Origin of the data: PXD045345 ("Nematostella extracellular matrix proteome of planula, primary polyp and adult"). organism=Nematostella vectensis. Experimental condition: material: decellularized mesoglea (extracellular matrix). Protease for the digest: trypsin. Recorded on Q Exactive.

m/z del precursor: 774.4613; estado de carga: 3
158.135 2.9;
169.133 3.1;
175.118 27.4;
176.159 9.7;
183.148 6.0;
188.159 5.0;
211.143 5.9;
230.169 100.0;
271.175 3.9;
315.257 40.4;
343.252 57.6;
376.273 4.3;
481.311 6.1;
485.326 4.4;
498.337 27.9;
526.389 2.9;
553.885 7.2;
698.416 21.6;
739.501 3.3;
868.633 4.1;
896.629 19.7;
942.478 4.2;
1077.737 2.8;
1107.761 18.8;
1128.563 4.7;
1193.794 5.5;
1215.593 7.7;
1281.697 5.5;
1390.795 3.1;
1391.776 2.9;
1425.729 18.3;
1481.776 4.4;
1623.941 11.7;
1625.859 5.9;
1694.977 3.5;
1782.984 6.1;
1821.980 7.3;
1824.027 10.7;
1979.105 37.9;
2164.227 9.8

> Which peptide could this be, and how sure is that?
(+229.16)-IPVK(+229.16)PISWEDAEPLLR, probability 0.99

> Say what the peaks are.
175.12 = y1; 183.15 = internal PI-CO; 211.14 = internal PI; 230.17 = whole tag; 271.18 = y2-NH3; 315.26 = a1; 343.25 = b1; 481.31 = y4-NH3; 498.34 = y4; 553.89 = b6(2+); 698.42 = y6; 868.63 = a4; 896.63 = b4; 942.48 = y8; 1128.56 = y9; 1193.79 = b7; 1215.59 = y10; 1425.73 = y12; 1623.94 = b10; 1694.98 = b11; 1782.98 = y13; 1824.03 = b12; 1979.11 = y15

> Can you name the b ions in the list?
b1, b4, b6, b7, b10, b11 and b12.

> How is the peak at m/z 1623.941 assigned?
The m/z 1623.941 peak is b10, meaning the first 10 residues (IPVKPISWED), charge 1+.